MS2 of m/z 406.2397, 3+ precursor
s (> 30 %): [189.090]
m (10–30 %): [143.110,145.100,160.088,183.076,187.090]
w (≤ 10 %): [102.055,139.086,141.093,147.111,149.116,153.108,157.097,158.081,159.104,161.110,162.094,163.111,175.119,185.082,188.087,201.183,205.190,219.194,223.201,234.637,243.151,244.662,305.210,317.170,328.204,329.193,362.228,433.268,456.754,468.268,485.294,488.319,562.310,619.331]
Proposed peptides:
1. (itraq8)-GAEGLPGRR, probability 99%
Molecular formula: C44[13C]7H89N18[15N]O15 | Precursor mass error: -1.5 ppm | Bond coverage: 6 of 8 | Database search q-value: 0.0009
Ions assigned: 102.055 imm. E; 175.119 y1+; 234.637 y4-NH3++; 243.151 y4++; 305.210 whole tag; 328.204 y6++; 362.228 b1+; 433.268 b2+; 468.268 y4-NH3+; 485.294 y4+; 562.310 b3+; 619.331 b4+

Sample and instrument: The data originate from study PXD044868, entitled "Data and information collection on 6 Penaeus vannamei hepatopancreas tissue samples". Sample source (organism): Penaeus vannamei. The digestion used trypsin. Data acquired on Q Exactive HF.